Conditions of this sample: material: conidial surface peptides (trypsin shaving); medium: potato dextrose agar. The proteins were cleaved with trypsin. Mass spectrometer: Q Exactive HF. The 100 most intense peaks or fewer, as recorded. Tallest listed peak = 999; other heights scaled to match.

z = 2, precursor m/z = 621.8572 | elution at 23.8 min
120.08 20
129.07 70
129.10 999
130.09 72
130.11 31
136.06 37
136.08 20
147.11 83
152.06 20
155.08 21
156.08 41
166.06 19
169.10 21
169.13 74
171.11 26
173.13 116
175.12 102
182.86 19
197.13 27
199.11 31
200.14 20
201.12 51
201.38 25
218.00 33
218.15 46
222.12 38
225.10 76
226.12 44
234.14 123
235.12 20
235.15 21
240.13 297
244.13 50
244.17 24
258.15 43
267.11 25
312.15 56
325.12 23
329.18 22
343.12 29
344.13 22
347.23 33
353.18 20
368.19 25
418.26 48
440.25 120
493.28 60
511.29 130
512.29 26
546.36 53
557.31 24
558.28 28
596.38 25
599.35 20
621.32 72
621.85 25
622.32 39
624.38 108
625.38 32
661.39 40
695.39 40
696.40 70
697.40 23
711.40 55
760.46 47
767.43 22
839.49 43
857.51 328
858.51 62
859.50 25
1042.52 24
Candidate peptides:
#1 GAEKPVDKALSK [99%]
Chemical formula: C54H95N15O18
Bonds covered: 9 of 11
Neutral mass: 1241.700 Da
Order not fixed by the main ion series: G1-A2, E3-K4
Assignments: b2 = 129.07, y1-H2O = 129.10, y1-NH3 = 130.09, y1-H2O iso1 = 130.11, y1 = 147.11, y2 = 234.14, y2 iso1 = 235.15, internal PVD = 312.15, internal AEK = 329.18, y3 = 347.23, b4-H2O = 368.19, y4 = 418.26, internal KPVD = 440.25, internal PVDKA = 511.29, internal PVDKA iso1 = 512.29, y5 = 546.36, y6 = 661.39, y7 = 760.46, y8-H2O = 839.49, y8 = 857.51, y8 iso1 = 858.51